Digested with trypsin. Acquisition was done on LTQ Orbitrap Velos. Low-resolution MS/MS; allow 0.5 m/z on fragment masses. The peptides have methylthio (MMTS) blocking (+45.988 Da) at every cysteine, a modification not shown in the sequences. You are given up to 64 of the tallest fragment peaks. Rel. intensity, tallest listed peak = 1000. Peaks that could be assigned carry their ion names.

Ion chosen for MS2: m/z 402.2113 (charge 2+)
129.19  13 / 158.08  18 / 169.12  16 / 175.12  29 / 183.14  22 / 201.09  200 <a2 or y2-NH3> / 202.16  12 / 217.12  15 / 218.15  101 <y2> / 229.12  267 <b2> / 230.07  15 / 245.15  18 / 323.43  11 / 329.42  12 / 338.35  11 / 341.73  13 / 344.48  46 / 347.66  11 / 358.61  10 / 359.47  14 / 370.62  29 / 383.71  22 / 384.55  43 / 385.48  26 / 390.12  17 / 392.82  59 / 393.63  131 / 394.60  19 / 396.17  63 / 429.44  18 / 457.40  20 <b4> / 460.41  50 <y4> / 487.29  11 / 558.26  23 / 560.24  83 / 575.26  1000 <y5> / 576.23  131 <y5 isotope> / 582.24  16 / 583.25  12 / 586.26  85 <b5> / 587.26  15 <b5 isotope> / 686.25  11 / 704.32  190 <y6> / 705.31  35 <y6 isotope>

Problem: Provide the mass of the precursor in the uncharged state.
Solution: Result 802.408 Da; calc: (m/z − 1.00728) × 2.

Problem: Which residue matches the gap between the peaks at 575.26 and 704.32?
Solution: The peaks are 129.06 apart, matching glutamate (E) with residue mass 129.04.

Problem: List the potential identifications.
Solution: VEDIEAK 99%

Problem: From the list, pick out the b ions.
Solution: b2, b4 and b5.